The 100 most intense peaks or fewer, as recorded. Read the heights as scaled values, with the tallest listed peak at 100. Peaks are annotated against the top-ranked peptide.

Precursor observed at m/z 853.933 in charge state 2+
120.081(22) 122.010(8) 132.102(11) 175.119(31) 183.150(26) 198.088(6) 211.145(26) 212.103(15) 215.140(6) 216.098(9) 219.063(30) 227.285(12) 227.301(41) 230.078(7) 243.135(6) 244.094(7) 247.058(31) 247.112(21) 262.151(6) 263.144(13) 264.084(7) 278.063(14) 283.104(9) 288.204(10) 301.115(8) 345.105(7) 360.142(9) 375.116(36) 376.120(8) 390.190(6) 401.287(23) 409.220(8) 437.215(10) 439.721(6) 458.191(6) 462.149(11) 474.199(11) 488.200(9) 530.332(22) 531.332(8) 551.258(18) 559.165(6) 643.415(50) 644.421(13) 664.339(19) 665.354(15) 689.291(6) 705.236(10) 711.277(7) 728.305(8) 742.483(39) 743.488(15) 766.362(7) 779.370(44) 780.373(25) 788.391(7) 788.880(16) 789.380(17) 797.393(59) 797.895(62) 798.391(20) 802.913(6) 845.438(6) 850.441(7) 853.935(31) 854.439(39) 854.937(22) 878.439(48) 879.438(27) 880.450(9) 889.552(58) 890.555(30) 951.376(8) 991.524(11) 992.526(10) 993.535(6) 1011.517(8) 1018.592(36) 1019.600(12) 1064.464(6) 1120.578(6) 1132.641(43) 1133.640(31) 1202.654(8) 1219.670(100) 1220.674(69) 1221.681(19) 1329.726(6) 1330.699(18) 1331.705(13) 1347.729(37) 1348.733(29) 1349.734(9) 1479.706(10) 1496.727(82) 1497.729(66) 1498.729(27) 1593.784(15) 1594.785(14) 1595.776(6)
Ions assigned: 120.081 (imm(F)), 175.119 (y1), 183.150 (a2), 198.088 (QS-H2O internal), 211.145 (b2), 215.140 (LE-CO internal), 216.098 (QS internal), 219.063 (PC(mmts)-CO internal), 243.135 (LE internal), 244.094 (NE internal), 247.058 (PC(mmts) internal), 278.063 (C(mmts)Q internal), 288.204 (y2), 360.142 (b3), 375.116 (PC(mmts)Q internal), 376.120 (PC(mmts)Q internal isotope), 401.287 (y3), 462.149 (PC(mmts)QS internal), 488.200 (b4), 530.332 (y4), 531.332 (y4 isotope), 643.415 (y5), 644.421 (y5 isotope), 705.236 (PC(mmts)QSNE internal), 742.483 (y6), 743.488 (y6 isotope), 788.391 (y13-H2O++), 788.880 (y13-NH3++), 789.380 (y13-NH3++ isotope), 797.393 (y13++), 797.895 (y13++ isotope), 798.391 (y13++ 2nd isotope), 853.935 (p++), 854.439 (p++ isotope), 854.937 (p++ 2nd isotope), 889.552 (y7), 890.555 (y7 isotope), 1018.592 (y8), 1019.600 (y8 isotope), 1064.464 (b9), 1132.641 (y9), 1133.640 (y9 isotope), 1202.654 (y10-NH3), 1219.670 (y10), 1220.674 (y10 isotope), 1221.681 (y10 2nd isotope), 1329.726 (y11-H2O), 1330.699 (y11-NH3), 1331.705 (y11-NH3 isotope), 1347.729 (y11), 1348.733 (y11 isotope), 1349.734 (y11 2nd isotope), 1479.706 (y12-NH3), 1496.727 (y12), 1497.729 (y12 isotope), 1498.729 (y12 2nd isotope), 1593.784 (y13), 1594.785 (y13 isotope), 1595.776 (y13 2nd isotope)
Interpretation: IPC(mmts)QSNEFVLELLR, probability 0.99
Mods: methylthio (MMTS) blocking on C3 | Calculated mass: 1705.8531 Da | Matched intensity: 74% | Bonds covered: 13 of 13 | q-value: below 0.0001 | Precursor neutral mass: 1705.851 Da | Order taken from the database: none

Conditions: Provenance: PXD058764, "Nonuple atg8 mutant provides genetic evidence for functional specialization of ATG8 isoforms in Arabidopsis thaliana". The sample analysed here came from Arabidopsis thaliana. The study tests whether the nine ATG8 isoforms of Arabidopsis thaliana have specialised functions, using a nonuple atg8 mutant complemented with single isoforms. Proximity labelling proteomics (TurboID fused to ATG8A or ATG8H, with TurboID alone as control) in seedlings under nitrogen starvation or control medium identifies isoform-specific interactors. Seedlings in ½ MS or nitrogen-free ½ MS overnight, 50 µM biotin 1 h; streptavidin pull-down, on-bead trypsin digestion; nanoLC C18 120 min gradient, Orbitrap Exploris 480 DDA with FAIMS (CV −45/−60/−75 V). Experimental condition: strain: Col-0; material: seedlings, 7-day-old; extract: streptavidin pull-down of biotinylated proteins, on-bead trypsin digest. Digestion enzyme: trypsin. MS/MS on Orbitrap Exploris 480, fragmentation by HCD.